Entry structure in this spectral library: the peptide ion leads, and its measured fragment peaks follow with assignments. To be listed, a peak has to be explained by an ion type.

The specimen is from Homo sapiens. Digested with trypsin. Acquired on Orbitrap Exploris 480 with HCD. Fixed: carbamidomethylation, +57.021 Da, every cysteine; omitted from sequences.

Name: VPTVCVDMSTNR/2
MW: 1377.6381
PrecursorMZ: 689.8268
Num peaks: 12
169.134 30 a2
175.119 24 y1
197.129 27 b2
280.166 28 b3-18
298.177 31 b3
608.282 28 y5
640.293 72 y11^2
723.311 42 y6
822.376 41 y7
982.409 100 y8
1081.477 49 y9
1182.526 57 y10
Reliability: firm, 99%

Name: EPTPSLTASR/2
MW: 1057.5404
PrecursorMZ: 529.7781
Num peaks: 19
157.097 15 internal PS-28
167.082 8 internal PS-18
175.119 24 y1
185.092 14 internal PS
199.108 17 a2
209.092 16 b2-18
262.152 9 y2
309.168 11 y6-17^2
310.138 8 b3-18
333.189 17 y3
366.207 79 y7^2
407.725 11 y8-18^2
416.731 13 y8^2
434.237 49 y4
494.224 7 b5-18
547.322 29 y5
634.354 43 y6
731.406 100 y7
832.454 26 y8
Reliability: firm, 99%

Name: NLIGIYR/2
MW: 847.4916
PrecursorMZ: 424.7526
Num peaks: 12
136.076 8 Imm-Y
175.119 13 y1
200.140 100 a2
228.135 31 b2
321.156 9 y2-17
338.183 6 y2
341.219 9 b3
451.267 5 y3
491.265 3 y4-17
508.289 84 y4
604.346 3 y5-17
621.373 96 y5
Reliability: firm, 99%